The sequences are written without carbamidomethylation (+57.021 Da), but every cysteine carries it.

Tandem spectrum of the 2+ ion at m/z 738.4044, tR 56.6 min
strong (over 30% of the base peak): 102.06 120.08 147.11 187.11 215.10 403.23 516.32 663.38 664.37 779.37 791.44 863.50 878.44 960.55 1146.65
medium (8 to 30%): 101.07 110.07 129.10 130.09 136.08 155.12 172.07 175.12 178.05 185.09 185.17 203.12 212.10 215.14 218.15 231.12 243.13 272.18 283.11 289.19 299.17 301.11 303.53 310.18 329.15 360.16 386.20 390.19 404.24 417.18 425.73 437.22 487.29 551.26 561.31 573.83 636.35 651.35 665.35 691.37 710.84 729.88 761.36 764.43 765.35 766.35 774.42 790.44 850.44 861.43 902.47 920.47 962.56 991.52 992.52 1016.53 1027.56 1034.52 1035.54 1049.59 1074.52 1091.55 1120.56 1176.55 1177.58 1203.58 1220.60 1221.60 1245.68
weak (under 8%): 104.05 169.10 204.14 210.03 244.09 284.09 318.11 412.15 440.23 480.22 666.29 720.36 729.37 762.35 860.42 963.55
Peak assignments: y1-H2O 129.10, y1-NH3 130.09, immonium Y 136.08, y1 147.11, a2 187.11, b2 215.10, y2 310.18, b3 329.15, y10^2+ 573.83, y5 651.35, y6 764.43, y7 863.50, b9-H2O 920.47, y8 962.56, b10-H2O 1034.52, y10 1146.65
Ranked matches: {"DVNPSVVLNNLYK selected as M+1": "90%"}
Formula: C66H107N17O21
Matched intensity: 23%
Measured neutral mass: 1474.794 Da (M+1 peak)
Stretches of unproven order: D1-V2, P4-S5, N9-L11
Likely interfering peptide: LGEHNIDVLEGNEQFINAAK (3+), giving y2 218.15, y3 289.19, y4 403.23, b4 437.22, y5 516.32, b5 551.26, y6 663.38, b7 779.37, y7 791.44, b8 878.44, b9 991.52, y10 1091.55, b10 1120.56, y11 1220.60

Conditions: Origin (species): Cohnella sp. Conditions of this sample: strain: 56 VKM B-36720; genome: JAZDQE000000000; material: culture supernatant (secretome); extract: in-gel tryptic digest. Digestion of the proteins employed trypsin. Recorded with HCD fragmentation (instrument: Q Exactive HF).